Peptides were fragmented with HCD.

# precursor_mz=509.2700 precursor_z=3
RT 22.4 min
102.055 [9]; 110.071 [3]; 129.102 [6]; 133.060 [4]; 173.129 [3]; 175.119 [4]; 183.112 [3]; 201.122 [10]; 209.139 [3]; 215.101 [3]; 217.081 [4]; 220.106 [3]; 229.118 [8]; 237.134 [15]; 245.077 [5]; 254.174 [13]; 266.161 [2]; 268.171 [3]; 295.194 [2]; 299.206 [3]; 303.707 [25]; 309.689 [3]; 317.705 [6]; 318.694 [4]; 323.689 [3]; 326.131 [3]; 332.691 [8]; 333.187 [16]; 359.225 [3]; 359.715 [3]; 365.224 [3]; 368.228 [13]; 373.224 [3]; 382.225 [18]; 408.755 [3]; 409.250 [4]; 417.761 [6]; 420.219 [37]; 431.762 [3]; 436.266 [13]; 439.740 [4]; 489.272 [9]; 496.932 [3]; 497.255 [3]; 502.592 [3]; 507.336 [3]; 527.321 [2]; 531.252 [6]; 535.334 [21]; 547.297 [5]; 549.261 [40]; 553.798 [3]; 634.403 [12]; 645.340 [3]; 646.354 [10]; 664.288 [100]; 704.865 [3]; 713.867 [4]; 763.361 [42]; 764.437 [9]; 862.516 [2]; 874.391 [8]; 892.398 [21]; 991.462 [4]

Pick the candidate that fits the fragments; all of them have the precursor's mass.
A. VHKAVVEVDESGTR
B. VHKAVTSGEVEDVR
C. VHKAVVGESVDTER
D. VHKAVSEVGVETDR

VHKAVVEVDESGTR, listed as A. Tally of matched b and y ions: 21 for A, 10 for B, 12 for C and 9 for D.

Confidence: 99%
Peak annotations:
y6: 664.288
y7: 763.361
y5: 549.261
y4: 420.219
y8: 892.398
b5: 535.334
b7^2+: 382.225
y3: 333.187
b2: 237.134
b4: 436.266
b6: 634.403
int. VE-CO: 201.122
b9^2+: 489.272
Imm-E: 102.055
y8-H2O: 874.391
int. VE: 229.118
b6^2+: 317.705
y5-H2O: 531.252
int. DE: 245.077
y1: 175.119
y13^2+: 713.867
int. ES: 217.081
y9: 991.462
b8^2+: 431.762
b10^2+: 553.798
a5: 507.336
Imm-H: 110.071
a2: 209.139
b5^2+: 268.171
int. VD: 215.101
y13-H2O^2+: 704.865
int. KAV: 299.206
y12^2+: 645.340
b7-H2O^2+: 373.224
b8: 862.516
int. HK: 266.161